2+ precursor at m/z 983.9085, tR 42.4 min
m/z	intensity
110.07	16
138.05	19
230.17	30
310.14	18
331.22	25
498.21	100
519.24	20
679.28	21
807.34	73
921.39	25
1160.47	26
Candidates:
  (tmt)-EC(cam)C(cam)HTENPPDC(cam)YR | 0.90
Modifications: a TMT 6/10/11-plex tag on the N-terminus, carbamidomethylation on C2, carbamidomethylation on C3 and carbamidomethylation on C11
Matched intensity: 90%
Bond coverage: 5 of 12
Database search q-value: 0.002
Protein match: Albumin domain-containing protein (AFM, A0ABI7XFI2)
Neutral mass: 1965.802 Da
Residues whose order the peaks leave open: E1-C2, H4-E6, P8-D10, C11-R13
Interpreted peaks:
* 110.07 = imm H
* 230.17 = whole tag
* 331.22 = a1
* 498.21 = y3
* 519.24 = b2
* 679.28 = b3
* 807.34 = y6
* 921.39 = y7
* 1160.47 = b7

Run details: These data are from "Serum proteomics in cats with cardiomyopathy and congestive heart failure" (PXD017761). Taxon: Felis catus. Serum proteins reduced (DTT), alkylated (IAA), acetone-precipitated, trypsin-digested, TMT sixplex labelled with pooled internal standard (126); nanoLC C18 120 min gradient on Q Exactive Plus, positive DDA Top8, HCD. Digestion enzyme: trypsin.